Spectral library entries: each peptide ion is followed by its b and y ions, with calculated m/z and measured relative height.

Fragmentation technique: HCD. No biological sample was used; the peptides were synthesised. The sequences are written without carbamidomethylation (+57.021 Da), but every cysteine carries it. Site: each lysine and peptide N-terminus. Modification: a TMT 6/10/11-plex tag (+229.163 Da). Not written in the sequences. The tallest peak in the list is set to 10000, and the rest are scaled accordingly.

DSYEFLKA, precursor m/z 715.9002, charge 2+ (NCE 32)
```
345.197[5498] (b(1))
432.229[2300] (b(2))
447.313[4399] (y(2))
560.397[2800] (y(3))
595.292[2200] (b(3))
671.376[10000] (b(7)^2+)
724.335[5200] (b(4))
836.508[2100] (y(5))
871.404[3899] (b(5))
984.488[3201] (b(6))
999.571[1300] (y(6))
1086.603[3899] (y(7))
```

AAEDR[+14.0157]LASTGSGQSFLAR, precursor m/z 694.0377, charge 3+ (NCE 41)
```
175.119[10000] (y(1))
246.156[1500] (y(2))
301.207[2500] (b(1))
359.240[1000] (y(3))
372.244[2500] (b(2))
393.719[1400] (b(5)^2+)
450.261[300] (b(6)^2+)
485.780[200] (b(7)^2+)
501.287[3301] (b(3))
506.309[1000] (y(4))
512.265[200] (y(10)^2+)
529.296[400] (b(8)^2+)
579.819[400] (b(9)^2+)
591.299[100] (y(12)^2+)
593.341[1400] (y(5))
608.330[800] (b(10)^2+)
616.314[4800] (b(4))
651.846[1100] (b(11)^2+)
680.357[1801] (b(12)^2+)
721.399[300] (y(6))
732.900[1200] (y(14)^2+)
744.386[2100] (b(13)^2+)
778.421[1100] (y(7))
786.431[100] (b(5))
787.902[1801] (b(14)^2+)
790.413[600] (y(15)^2+)
861.436[200] (b(15)^2+)
865.453[800] (y(8))
890.453[100] (y(17)^2+)
917.978[200] (b(16)^2+)
922.474[2000] (y(9))
953.497[900] (b(17)^2+)
1023.522[1100] (y(10))
1110.554[1500] (y(11))
1181.591[1500] (y(12))
1294.675[700] (y(13))
1359.707[100] (b(12))
```

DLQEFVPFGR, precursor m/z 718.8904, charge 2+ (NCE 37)
```
175.119[4199] (y(1))
232.140[1100] (y(2))
345.197[8599] (b(1))
379.209[300] (y(3))
458.281[3000] (b(2))
476.262[6602] (y(4))
575.330[1500] (y(5))
586.340[3999] (b(3))
715.382[10000] (b(4))
722.398[3301] (y(6))
851.441[1700] (y(7))
862.451[10000] (b(5))
961.519[5601] (b(6))
979.500[1899] (y(8))
1058.572[100] (b(7))
1092.584[5498] (y(9))
1205.640[200] (b(8))
```

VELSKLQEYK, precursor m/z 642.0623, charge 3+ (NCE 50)
```
329.239[5298] (b(1))
376.276[3401] (y(1))
458.281[10000] (b(2))
508.331[800] (b(5)^2+)
539.339[2700] (y(2))
564.873[200] (b(6)^2+)
571.365[3301] (b(3))
628.903[200] (b(7)^2+)
658.397[2700] (b(4))
668.382[1200] (y(3))
677.411[100] (y(7)^2+)
796.440[1000] (y(4))
909.524[800] (y(5))
```

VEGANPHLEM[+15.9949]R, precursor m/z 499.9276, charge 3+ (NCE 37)
```
175.119[900] (y(1))
322.154[700] (y(2))
329.239[1100] (b(1))
351.174[1400] (y(5)^2+)
399.700[1400] (y(6)^2+)
451.197[800] (y(3))
458.281[1500] (b(2))
467.751[1600] (b(7)^2+)
515.303[3601] (b(3))
524.293[500] (b(8)^2+)
564.281[2300] (y(4))
586.340[5400] (b(4))
588.814[600] (b(9)^2+)
700.383[10000] (b(5))
797.435[200] (b(6))
798.393[600] (y(6))
```

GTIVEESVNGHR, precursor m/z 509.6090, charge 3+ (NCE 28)
```
175.119[1200] (y(1))
242.125[500] (y(4)^2+)
291.659[400] (y(5)^2+)
312.178[400] (y(2))
335.175[1700] (y(6)^2+)
369.199[2100] (y(3))
388.239[1100] (b(2))
399.696[1000] (y(7)^2+)
483.242[6699] (y(4))
501.323[10000] (b(3))
513.752[600] (y(9)^2+)
582.311[2900] (y(5))
600.392[7598] (b(4))
669.343[5000] (y(6))
729.434[4900] (b(5))
798.385[3301] (y(7))
858.477[2100] (b(6))
927.428[2400] (y(8))
945.509[1200] (b(7))
```